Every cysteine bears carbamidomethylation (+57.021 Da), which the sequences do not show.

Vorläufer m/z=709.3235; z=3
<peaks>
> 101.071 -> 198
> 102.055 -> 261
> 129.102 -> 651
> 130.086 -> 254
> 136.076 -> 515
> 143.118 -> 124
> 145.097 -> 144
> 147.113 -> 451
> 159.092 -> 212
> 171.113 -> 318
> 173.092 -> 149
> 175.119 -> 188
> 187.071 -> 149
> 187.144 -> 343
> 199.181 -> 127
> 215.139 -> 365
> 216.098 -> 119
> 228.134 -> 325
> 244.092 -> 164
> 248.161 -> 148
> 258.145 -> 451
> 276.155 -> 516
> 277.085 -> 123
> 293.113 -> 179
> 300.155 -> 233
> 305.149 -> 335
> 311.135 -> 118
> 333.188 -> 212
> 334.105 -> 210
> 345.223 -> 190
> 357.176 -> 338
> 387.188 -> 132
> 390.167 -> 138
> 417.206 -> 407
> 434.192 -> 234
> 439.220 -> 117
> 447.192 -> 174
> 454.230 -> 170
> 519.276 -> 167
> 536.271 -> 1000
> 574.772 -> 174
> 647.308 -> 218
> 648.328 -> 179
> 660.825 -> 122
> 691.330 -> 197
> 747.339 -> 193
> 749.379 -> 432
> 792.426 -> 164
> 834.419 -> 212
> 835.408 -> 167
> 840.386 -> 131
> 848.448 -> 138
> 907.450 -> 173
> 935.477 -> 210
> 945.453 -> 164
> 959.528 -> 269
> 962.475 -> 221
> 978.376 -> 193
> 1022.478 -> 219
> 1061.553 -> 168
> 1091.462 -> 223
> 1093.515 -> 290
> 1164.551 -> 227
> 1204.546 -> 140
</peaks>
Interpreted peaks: 147.113 y(1); 276.155 y(2); 439.220 y(3); 536.271 y(4); 792.426 y(6); 907.450 y(7); 454.230 y(7)++; 1022.478 y(8); 1093.515 y(9); 1164.551 y(10); 747.339 y(13)++; 840.386 y(14)++; 171.113 b(2); 300.155 b(3); 447.192 b(4); 129.102 y(1)-H2O; 130.086 y(1)-NH3; 258.145 y(2)-H2O; 647.308 y(5)-NH3; 143.118 a(2); 334.105 int(GEM(+15.99)); 390.167 int(PYE); 101.071 Imm-Q; 102.055 Imm-E; 136.076 Imm-Y; 159.092 Imm-W
Top hit: LGEM(+15.99)WNNTAADDKQPYEK
Certainty: 0.99
Calculated monoisotopic mass: 2124.9422 Da
Precursor mass error: +3.0 ppm
Matched intensity: 49%
Cleavages seen: 13 of 17
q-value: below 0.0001
Protein match: High mobility group protein B1 (HMGB1, P09429)
Measured neutral mass: 2124.949 Da
Stretches of unproven order: L1-G2, N6-T8, K13-Q14

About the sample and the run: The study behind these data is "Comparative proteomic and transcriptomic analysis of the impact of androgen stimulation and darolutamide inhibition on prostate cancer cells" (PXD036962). Source organism: Homo sapiens. Recorded for this sample: strain: VCaP; material: prostate cancer cell line. Digest: trypsin. The peptide ions were fragmented by HCD; the mass spectrometer was Q Exactive Plus.